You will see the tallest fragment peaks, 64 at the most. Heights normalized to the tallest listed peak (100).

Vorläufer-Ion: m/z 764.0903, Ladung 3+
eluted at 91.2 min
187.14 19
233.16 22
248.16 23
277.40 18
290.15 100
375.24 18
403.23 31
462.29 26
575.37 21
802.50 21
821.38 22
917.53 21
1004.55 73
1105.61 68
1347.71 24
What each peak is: 248.16 = y2, 462.29 = y4, 575.37 = y5, 802.50 = y7, 917.53 = y8, 1004.55 = y9, 1105.61 = y10, 1347.71 = y12, 290.15 = b3, 403.23 = b4, 375.24 = a4
Matches: {"AAFILADAGLEITSDNLLTITK": 0.90}
Modifications: none | Chemical formula: C103H172N24O34 | Theoretical neutral mass: 2289.2468 Da | Share of listed intensity explained: 84% | Backbone bonds with an ion: 10 of 21 | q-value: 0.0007 | Neutral mass: 2289.249 Da | Termini: one end was not made by the enzyme | Order not fixed by the main ion series: A1-F3, L5-L10, E11-I12, N16-L17, T19-I20, T21-K22

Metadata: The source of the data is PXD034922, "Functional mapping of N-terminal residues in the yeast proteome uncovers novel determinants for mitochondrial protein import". Organism(s): Saccharomyces cerevisiae. The sample: strain: BY4741; material: cells; genotype: ARD1-protein A tagged; treatment: bait Ard1p (NatA); extract: IgG affinity purification of translating ribosomes (sel-TRAP). The enzyme used for digestion was trypsin. Note that the data were acquired on Q Exactive with HCD fragmentation.